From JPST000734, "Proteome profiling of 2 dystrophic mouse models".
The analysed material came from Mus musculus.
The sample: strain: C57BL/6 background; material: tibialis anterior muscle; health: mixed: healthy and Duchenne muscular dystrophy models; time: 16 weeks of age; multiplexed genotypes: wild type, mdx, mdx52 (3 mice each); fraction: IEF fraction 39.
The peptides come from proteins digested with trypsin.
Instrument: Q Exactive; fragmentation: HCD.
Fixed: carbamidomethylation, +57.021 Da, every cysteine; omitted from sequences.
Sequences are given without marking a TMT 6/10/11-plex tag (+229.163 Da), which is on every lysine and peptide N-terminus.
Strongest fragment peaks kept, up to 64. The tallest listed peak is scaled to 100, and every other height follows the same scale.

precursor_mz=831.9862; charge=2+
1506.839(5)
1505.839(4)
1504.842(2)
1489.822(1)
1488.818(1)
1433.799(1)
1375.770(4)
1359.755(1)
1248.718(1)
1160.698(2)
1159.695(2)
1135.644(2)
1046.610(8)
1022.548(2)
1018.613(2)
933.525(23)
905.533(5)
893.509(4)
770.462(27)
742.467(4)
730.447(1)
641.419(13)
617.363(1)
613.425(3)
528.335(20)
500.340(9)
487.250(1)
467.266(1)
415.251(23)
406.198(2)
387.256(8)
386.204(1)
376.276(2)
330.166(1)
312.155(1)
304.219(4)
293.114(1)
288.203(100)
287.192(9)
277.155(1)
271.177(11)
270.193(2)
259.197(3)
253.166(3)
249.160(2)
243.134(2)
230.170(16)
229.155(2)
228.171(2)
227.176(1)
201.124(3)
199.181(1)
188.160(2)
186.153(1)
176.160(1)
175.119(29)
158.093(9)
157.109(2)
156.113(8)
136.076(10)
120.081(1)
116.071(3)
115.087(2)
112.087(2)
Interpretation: GQLLEYILTDLR
P(correct): 99%
Formula: C73[13C]4H128N17[15N]O22
Calculated mass: 1661.9555 Da
Mass error: +1.4 ppm
Matched intensity: 88%
Bonds covered: 10 of 11
Fragment ions: 112.087 imm(R-NH3), 136.076 imm(Y), 157.109 y1-H2O, 158.093 y1-NH3, 175.119 y1, 199.181 internal LL-CO, 227.176 internal LL, 230.170 intact tag, 243.134 internal LE, 249.160 internal YI-CO, 259.197 a1, 270.193 y2-H2O, 271.177 y2-NH3, 277.155 internal YI, 287.192 b1, 288.203 y2, 293.114 internal EY, 312.155 internal LTD-H2O, 330.166 internal LTD, 386.204 y3-NH3, 387.256 a2, 406.198 internal LEY, 415.251 b2, 487.250 y4-NH3, 500.340 a3, 528.335 b3, 613.425 a4, 617.363 y5, 641.419 b4, 730.447 y6, 742.467 a5, 770.462 b5, 893.509 y7, 905.533 a6, 933.525 b6, 1018.613 a7, 1022.548 y8, 1046.610 b7, 1135.644 y9, 1159.695 b8, 1160.698 b8 iso1, 1248.718 y10, 1359.755 y11-NH3, 1375.770 b10